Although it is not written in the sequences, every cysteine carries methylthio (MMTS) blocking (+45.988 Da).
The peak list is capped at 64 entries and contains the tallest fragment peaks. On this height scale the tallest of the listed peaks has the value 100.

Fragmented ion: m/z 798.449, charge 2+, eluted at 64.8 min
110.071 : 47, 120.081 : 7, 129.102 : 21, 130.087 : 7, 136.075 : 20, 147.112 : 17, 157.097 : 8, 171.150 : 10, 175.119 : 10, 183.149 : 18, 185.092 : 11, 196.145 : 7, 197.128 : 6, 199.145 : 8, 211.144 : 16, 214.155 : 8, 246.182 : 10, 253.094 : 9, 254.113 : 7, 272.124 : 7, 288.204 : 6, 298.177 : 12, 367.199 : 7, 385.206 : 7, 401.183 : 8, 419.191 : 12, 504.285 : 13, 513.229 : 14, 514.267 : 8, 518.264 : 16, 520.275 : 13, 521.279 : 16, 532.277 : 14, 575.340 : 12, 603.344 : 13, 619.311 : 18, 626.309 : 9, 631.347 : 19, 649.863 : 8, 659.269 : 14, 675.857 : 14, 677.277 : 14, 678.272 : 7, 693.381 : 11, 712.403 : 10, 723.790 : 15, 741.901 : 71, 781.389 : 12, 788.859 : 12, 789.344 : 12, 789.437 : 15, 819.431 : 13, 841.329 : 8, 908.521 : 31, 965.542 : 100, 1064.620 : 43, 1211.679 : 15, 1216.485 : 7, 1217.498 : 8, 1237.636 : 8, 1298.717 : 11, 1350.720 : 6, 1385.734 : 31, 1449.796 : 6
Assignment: LPSSFVGPVHSELVK (very strong)
Matched intensity: 72%
Bond coverage: 12 of 14
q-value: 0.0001
Protein: A-kinase anchor protein 1, mitochondrial (Akap1, O88884)
Location: 256-270
Organism: Rattus norvegicus
Observed mass: 1594.883 Da
Residues whose order the peaks leave open: P8-V9, S11-E12
Peak assignments: y9 965.542 | y14++ 741.901 | immonium H 110.071 | y10 1064.620 | y8 908.521 | y13 1385.734 | y1-H2O 129.102 | b6 631.347 | a2 183.149 | b12++ 619.311 | y1 147.112 | internal PSSFV 518.264 | b2 211.144 | y11 1211.679 | parent-H2O++ 789.437 | b13++ 675.857 | b5 532.277 | a5 504.285 | internal PSSF 419.191 | b3 298.177 | y5 575.340 | y13++ 693.381 | internal PS 185.092 | y12 1298.717 | y6 712.403 | y2 246.182 | y12++ 649.863 | internal VG 157.097 | b5-H2O 514.267 | b12 1237.636 | internal PSS-H2O 254.113 | internal PSS 272.124 | b4 385.206 | y1-NH3 130.087 | b4-H2O 367.199 | immonium F 120.081 | internal PV 197.128 | b14 1449.796 | b13 1350.720

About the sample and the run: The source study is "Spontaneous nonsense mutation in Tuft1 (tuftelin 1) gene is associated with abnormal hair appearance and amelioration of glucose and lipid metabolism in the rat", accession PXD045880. The analysed material came from Rattus norvegicus. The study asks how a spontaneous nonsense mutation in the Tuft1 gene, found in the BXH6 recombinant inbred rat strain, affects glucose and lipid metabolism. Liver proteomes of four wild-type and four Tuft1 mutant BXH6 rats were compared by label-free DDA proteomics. The sample: strain: BXH6 recombinant inbred; material: liver; genotype: Tuft1 nonsense mutant. Cleaved with trypsin. Note that the data were acquired on Orbitrap Exploris 480 with HCD fragmentation.